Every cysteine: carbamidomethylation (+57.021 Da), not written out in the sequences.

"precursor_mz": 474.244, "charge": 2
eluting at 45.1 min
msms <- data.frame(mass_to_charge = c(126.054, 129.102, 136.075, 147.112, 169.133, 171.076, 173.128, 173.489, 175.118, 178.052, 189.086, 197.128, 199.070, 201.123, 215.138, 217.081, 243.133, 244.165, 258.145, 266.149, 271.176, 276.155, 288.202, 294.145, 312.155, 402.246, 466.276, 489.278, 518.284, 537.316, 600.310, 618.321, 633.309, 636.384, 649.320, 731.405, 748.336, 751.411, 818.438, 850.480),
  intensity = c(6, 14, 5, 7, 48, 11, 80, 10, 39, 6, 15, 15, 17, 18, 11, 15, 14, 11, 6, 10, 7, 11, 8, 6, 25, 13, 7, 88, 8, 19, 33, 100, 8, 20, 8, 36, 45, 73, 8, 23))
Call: ESLESNLR (confident)
Molecular formula: C38H66N12O16
Theoretical neutral mass: 946.4720 Da
Backbone bonds with an ion: 7 of 7
From protein: Ifit2 protein (Ifit2, Q6GTM0)
Protein positions: 7-14
Protein's organism: Mus musculus
What each peak is:
173.128	internal-SL-CO
175.118	y1
189.086	a2
199.070	b2-H2O
201.123	internal-SL
215.138	internal-LE-CO
217.081	b2
243.133	internal-LE
271.176	y2-NH3
288.202	y2
312.155	b3-H2O
402.246	y3
489.278	y4
600.310	y5-H2O
618.321	y5
731.405	y6
818.438	y7

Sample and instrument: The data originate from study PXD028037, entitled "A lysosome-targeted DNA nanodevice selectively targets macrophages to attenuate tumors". The sample material stems from Mus musculus. The study asks why tumor-associated macrophages cross-present antigens poorly, linking this to hyperactive lysosomal cysteine protease activity, and tests a lysosome-targeted DNA nanodevice (E64-DNA) that inhibits these proteases in mouse tumor models. Proteomics compared whole-cell lysates of M1 and M2 bone marrow-derived macrophages and sorted M1-like and M2-like tumor-associated macrophages. Proteolysis was carried out with trypsin. The peptide ions were fragmented by HCD; the mass spectrometer was Orbitrap Fusion Lumos.